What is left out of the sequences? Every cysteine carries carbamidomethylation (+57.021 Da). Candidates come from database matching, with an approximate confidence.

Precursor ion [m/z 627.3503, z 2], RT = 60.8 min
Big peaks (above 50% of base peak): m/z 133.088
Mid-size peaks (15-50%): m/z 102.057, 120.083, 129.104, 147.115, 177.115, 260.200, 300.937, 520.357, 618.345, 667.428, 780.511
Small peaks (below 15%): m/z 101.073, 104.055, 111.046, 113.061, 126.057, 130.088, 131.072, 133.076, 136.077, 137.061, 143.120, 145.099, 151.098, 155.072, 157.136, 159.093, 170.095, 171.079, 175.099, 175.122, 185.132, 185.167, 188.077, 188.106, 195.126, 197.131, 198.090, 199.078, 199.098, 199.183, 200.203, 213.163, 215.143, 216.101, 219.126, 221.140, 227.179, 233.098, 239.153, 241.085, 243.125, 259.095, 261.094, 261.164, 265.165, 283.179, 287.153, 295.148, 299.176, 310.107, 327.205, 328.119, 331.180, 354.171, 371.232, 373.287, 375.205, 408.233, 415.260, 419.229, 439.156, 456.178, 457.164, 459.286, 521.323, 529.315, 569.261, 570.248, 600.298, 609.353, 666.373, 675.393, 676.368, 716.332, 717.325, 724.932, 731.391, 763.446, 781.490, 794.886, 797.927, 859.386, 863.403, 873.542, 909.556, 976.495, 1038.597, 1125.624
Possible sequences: {"QSEELFFLLK": "high"}
Modified residues: none | Molecular formula: C60H92N12O17 | Monoisotopic mass: 1252.6703 Da | Bonds covered: 9 of 9 | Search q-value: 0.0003 | Taxon: Carnobacterium maltaromaticum | Observed mass: 1252.686 Da | Order not fixed by the main ion series: none
Labelled peaks: 101.073 -> a1, 102.057 -> imm(E), 120.083 -> imm(F), 129.104 -> y1-H2O, 130.088 -> y1-NH3, 147.115 -> y1, 188.106 -> a2, 198.090 -> b2-H2O, 199.078 -> b2-NH3, 216.101 -> b2, 260.200 -> y2, 328.119 -> b3-NH3, 373.287 -> y3, 408.233 -> internal LFF, 456.178 -> b4-H2O, 457.164 -> b4-NH3, 520.357 -> y4, 521.323 -> internal LFFL, 569.261 -> b5-H2O, 570.248 -> b5-NH3, 618.345 -> parent-H2O++, 667.428 -> y5, 716.332 -> b6-H2O, 717.325 -> b6-NH3, 780.511 -> y6, 863.403 -> b7-H2O, 909.556 -> y7, 976.495 -> b8-H2O, 1038.597 -> y8, 1125.624 -> y9

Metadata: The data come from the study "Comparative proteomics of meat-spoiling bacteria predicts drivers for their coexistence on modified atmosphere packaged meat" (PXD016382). Sample conditions: material: bacterial cells; medium: meat simulation medium; time: exponential growth phase. Digestion protease: trypsin. Instrument and fragmentation method: Q Exactive HF-X, HCD.